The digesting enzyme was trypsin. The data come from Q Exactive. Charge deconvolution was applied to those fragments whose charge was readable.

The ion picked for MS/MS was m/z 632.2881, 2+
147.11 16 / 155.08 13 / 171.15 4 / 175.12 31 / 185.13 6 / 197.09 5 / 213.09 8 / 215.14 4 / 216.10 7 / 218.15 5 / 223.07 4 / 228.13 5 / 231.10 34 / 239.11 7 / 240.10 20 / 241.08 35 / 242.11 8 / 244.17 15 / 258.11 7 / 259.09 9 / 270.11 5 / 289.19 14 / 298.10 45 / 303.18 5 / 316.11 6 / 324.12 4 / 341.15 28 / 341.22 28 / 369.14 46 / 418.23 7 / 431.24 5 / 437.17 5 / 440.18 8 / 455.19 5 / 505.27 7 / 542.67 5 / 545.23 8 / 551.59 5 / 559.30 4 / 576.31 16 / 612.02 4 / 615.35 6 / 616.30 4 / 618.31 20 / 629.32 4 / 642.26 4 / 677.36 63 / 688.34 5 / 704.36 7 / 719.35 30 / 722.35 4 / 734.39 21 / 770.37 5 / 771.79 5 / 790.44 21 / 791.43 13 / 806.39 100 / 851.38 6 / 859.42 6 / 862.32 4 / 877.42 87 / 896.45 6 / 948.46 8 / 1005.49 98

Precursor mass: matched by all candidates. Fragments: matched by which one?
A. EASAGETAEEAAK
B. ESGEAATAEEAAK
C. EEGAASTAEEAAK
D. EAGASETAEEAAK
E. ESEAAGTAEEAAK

C

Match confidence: 99%
Fragment assignments: 147.11 is y1; 218.15 is y2; 231.10 is a2; 240.10 is internal EGA-H2O; 241.08 is b2-H2O; 258.11 is internal EGA; 259.09 is b2; 289.19 is y3; 298.10 is b3-H2O; 316.11 is b3; 369.14 is b4-H2O; 418.23 is y4; 440.18 is b5-H2O; 545.23 is b6; 618.31 is y6; 719.35 is y7; 806.39 is y8; 859.42 is y9-H2O; 877.42 is y9; 948.46 is y10; 1005.49 is y11